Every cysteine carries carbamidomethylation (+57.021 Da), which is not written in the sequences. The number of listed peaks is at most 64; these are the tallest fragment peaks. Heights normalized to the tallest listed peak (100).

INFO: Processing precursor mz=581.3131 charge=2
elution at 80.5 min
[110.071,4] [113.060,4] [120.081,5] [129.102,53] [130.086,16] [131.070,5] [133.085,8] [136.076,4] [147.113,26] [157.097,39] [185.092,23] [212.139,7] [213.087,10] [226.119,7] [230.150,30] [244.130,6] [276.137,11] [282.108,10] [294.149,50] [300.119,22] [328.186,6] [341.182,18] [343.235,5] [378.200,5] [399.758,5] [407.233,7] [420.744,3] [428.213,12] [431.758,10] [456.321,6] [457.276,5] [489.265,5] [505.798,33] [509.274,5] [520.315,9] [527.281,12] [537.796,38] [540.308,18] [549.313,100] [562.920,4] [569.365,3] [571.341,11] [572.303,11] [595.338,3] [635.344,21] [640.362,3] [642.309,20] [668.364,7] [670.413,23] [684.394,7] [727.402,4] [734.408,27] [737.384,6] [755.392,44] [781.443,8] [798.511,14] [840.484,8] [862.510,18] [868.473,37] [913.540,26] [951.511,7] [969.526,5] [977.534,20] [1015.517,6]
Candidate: SPDKVDLIM(ox)K, probability 99%
Modifications: oxidation on M9; Formula: C50H88N12O17S; Calculated mass: 1160.6111 Da; Precursor mass error: +0.5 ppm; Intensity explained: 90%; Bonds covered: 9 of 9; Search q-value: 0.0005; Protein match: Probable 2-methylcitrate dehydratase (PDH1, Q12428); Neutral mass: 1160.612 Da; Termini: one end was not made by the enzyme
Ions assigned: 129.102 [y(1)-H2O], 130.086 [y(1)-NH3], 147.113 [y(1)], 157.097 [a(2)], 185.092 [b(2)], 213.087 [int. PD], 230.150 [y(2)-CH4SO], 244.130 [int. DK], 276.137 [y(2)-H2O], 282.108 [b(3)-H2O], 294.149 [y(2)], 300.119 [b(3)], 328.186 [int. VDL], 341.182 [int. PDK], 343.235 [y(3)-CH4SO], 378.200 [b(7)^2+], 399.758 [y(7)-CH4SO^2+], 407.233 [y(3)], 428.213 [b(4)], 431.758 [y(7)^2+], 456.321 [y(4)-CH4SO], 489.265 [y(8)^2+], 505.798 [y(9)-CH4SO^2+], 509.274 [b(5)-H2O], 520.315 [y(4)], 527.281 [b(5)], 537.796 [y(9)^2+], 549.313 [prec-CH4SO^2+], 571.341 [y(5)-CH4SO], 572.303 [prec-H2O^2+], 635.344 [y(5)], 642.309 [b(6)], 668.364 [int. PDKVDL], 670.413 [y(6)-CH4SO], 727.402 [a(7)], 734.408 [y(6)], 737.384 [b(7)-H2O], 755.392 [b(7)], 798.511 [y(7)-CH4SO], 840.484 [a(8)], 862.510 [y(7)], 868.473 [b(8)], 913.540 [y(8)-CH4SO], 951.511 [b(9)-CH4SO], 977.534 [y(8)], 1015.517 [b(9)]

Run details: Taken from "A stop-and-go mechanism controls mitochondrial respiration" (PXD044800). The analysed material came from Saccharomyces cerevisiae. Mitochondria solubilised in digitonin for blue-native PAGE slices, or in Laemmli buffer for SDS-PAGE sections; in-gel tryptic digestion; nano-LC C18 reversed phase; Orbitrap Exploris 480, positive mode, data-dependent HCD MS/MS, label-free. Sample details: material: mitochondria. Digest: trypsin. MS instrument: Orbitrap Exploris 480.